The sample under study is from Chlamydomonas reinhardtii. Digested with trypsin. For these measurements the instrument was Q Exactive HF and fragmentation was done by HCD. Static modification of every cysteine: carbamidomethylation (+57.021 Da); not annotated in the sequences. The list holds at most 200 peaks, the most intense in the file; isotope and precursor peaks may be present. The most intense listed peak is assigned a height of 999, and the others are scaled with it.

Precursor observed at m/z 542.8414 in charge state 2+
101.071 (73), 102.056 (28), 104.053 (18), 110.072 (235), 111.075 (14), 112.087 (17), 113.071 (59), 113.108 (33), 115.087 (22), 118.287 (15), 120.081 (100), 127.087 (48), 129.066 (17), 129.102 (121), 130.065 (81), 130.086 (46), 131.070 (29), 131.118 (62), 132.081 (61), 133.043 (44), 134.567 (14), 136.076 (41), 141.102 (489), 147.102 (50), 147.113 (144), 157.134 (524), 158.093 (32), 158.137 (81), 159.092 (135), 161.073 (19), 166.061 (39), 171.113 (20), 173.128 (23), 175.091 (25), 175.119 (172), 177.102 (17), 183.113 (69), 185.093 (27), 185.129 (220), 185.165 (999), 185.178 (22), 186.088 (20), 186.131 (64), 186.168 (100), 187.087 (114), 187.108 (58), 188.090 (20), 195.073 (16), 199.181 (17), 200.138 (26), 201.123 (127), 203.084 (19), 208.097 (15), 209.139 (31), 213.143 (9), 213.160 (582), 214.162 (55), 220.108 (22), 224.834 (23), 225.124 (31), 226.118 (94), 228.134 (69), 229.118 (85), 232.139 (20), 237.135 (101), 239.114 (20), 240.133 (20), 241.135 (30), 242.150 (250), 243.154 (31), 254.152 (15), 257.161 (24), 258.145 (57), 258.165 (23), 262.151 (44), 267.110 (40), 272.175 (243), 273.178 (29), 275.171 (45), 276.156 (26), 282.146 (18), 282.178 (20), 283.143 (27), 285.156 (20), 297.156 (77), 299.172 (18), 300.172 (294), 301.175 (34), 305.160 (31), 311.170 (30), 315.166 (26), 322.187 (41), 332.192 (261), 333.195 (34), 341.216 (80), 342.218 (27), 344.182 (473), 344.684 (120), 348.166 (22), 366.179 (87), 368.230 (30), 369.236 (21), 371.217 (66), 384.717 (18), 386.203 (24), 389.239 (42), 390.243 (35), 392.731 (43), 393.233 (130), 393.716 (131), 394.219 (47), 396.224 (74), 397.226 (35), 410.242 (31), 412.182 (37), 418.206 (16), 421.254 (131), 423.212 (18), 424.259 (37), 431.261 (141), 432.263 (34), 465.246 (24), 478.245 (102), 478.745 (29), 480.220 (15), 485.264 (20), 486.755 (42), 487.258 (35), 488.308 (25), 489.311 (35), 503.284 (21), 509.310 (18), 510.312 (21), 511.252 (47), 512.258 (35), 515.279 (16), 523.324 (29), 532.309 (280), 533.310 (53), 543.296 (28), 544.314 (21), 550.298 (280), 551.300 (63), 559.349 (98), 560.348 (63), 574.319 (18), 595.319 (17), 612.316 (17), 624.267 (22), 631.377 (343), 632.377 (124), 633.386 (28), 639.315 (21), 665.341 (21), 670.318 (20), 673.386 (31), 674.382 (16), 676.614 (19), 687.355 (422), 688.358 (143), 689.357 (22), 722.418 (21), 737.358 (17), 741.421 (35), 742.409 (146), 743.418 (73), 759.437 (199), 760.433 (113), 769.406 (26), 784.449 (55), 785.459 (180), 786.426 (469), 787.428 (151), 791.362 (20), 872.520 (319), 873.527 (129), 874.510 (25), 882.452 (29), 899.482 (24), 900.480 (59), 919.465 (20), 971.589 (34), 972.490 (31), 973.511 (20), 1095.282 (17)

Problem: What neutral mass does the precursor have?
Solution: From (m/z − 1.00728) × 2 we get 1083.668 Da.

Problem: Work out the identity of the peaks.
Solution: 147.113 -> y1, 275.171 -> y2, 332.192 -> y3, 431.261 -> y4, 532.309 -> y5, 631.377 -> y6, 759.437 -> y7, 872.520 -> y8, 971.589 -> y9, 213.160 -> b2, 129.102 -> y1-H2O, 130.086 -> y1-NH3, 257.161 -> y2-H2O, 258.145 -> y2-NH3, 315.166 -> y3-NH3, 515.279 -> y5-NH3, 741.421 -> y7-H2O, 742.409 -> y7-NH3, 371.217 -> y7-H2O^2, 185.165 -> a2, 285.156 -> internal VGQ, 341.216 -> internal VIQ, 386.203 -> internal TVGQ, 101.071 -> imm Q, 214.162 -> b2 iso1, 333.195 -> y3 iso1, 342.218 -> internal VIQ iso1, 432.263 -> y4 iso1, 533.310 -> y5 iso1, 632.377 -> y6 iso1, 633.386 -> y6 iso2, 743.418 -> y7-NH3 iso1, 760.433 -> y7 iso1, 873.527 -> y8 iso1

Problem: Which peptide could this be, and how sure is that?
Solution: LVIQVTVGQK - 0.99
Probable co-eluting peptide: LWVHEVFR (2+, m/z 543.30): 175.119 -> y1, 300.172 -> b2, 322.187 -> y2, 421.254 -> y3, 550.298 -> y4, 665.341 -> b5, 687.355 -> y5, 786.426 -> y6